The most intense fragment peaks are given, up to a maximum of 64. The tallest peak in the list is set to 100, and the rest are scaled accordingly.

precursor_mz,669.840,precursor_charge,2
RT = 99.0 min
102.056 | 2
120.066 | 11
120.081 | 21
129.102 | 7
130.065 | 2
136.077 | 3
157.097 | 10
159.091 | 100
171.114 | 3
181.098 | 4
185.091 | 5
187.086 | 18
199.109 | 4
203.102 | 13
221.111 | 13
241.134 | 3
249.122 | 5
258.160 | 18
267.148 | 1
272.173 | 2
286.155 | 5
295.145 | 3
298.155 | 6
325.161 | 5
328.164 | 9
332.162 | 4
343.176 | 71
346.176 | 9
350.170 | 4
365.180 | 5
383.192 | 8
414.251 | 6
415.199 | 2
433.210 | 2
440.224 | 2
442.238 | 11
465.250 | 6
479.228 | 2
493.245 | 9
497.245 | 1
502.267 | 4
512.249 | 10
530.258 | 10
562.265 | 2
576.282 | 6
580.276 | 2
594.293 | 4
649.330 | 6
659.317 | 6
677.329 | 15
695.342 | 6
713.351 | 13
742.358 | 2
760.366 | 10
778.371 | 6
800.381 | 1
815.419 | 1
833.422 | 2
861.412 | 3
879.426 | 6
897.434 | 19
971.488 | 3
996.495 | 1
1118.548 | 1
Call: GVWVPSPTFFTT (high)
Modifications: none | Theoretical neutral mass: 1337.6656 Da | Taxon: Sordaria macrospora | Observed mass: 1337.665 Da | Order not fixed by the main ion series: G1-V2, P7-F9
Matched peaks: {"102.056": "y1-H2O", "120.066": "y1", "120.081": "imm. F", "129.102": "a2", "157.097": "b2", "159.091": "imm. W", "171.114": "PT-CO internal", "181.098": "PT-H2O internal", "185.091": "PS internal", "199.109": "PT internal", "203.102": "y2-H2O", "221.111": "y2", "249.122": "TF internal", "258.160": "VW-CO internal", "267.148": "FF-CO internal", "286.155": "VW internal", "295.145": "FF internal", "325.161": "b3-H2O", "328.164": "PTF-H2O internal", "343.176": "b3", "346.176": "PTF internal", "350.170": "y3-H2O", "383.192": "PSPT internal", "414.251": "a4", "433.210": "SPTF internal", "442.238": "b4", "493.245": "PTFF internal", "497.245": "y4-H2O", "530.258": "PSPTF internal", "594.293": "PTFFT internal", "677.329": "PSPTFF internal", "695.342": "y6-H2O", "713.351": "y6", "800.381": "y7", "879.426": "y8-H2O", "897.434": "y8", "971.488": "b9", "996.495": "y9", "1118.548": "b10"}

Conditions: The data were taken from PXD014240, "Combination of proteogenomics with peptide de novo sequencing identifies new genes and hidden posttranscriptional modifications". The sample comes from Sordaria macrospora. Sample details: strain: R19027 (wild type); genotype: wild type; genome: PRJNA391581; material: mycelium; time: 7 days; medium: BMM liquid medium; method: trypsin digestion, pH 8. Peptides were generated by digestion with trypsin.